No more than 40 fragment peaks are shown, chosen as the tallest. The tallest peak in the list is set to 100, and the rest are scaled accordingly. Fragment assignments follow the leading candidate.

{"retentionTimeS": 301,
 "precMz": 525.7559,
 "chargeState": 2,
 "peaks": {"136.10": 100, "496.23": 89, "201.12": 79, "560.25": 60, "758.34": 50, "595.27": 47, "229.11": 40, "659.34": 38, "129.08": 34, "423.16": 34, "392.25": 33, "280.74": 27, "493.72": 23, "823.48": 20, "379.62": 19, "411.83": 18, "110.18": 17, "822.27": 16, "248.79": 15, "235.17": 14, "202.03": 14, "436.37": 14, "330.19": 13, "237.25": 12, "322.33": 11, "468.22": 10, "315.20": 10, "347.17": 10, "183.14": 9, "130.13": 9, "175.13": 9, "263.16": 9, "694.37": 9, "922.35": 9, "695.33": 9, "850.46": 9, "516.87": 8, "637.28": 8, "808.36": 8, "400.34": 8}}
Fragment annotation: 110.18 (Imm-H); 136.10 (Imm-Y); 175.13 (y1); 201.12 (a2); 229.11 (b2); 280.74 (y4²⁺); 330.19 (y5²⁺); 392.25 (b3); 411.83 (y6²⁺); 423.16 (y3); 468.22 (y7²⁺); 516.87 (parent-H2O²⁺); 560.25 (y4); 659.34 (y5); 822.27 (y6)
Proposed peptide: DLYVHTM[Oxidation]R (confidence 99%)
PTMs: oxidation on M7 | Molecular formula: C45H71N13O14S | Theoretical neutral mass: 1049.4964 Da | Precursor error: +0.8 ppm | Cleavages seen: 6 of 7 | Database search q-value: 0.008 | Order not shown by the fragments: T6-M7

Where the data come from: Proteins were digested with trypsin. Acquisition was done on Orbitrap Fusion Lumos. The fragment scans are low resolution (about ±0.5 m/z).